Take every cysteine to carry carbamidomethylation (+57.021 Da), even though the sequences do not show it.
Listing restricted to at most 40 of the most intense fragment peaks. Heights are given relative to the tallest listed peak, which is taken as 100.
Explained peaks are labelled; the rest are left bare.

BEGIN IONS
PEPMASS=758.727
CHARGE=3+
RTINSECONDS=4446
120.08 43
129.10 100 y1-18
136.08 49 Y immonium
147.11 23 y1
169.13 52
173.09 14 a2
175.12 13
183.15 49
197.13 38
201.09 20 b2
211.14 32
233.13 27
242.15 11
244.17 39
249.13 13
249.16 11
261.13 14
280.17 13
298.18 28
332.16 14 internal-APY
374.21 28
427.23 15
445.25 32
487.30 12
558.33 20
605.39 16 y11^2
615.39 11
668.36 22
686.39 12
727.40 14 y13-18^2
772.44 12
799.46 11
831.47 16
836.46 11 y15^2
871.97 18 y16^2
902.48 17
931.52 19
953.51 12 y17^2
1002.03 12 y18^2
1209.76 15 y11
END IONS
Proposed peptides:
  EAAPYAEAM(+15.99)DPEALKAVLLQK 90%
Modified residues: oxidation on M9 | Chemical formula: C101H164N24O33S | Calculated monoisotopic mass: 2273.1613 Da | Share of listed intensity explained: 34% | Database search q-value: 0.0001 | Neutral mass: 2273.159 Da | Residues the ladder does not order: E1-A2, E7-D10, P11-Q20

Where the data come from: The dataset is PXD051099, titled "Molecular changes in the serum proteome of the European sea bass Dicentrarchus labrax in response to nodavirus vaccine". The biological source of the sample is Dicentrarchus labrax. Conditions of this sample: material: blood serum. For digestion, trypsin was used. Source instrument: Orbitrap Exploris 480.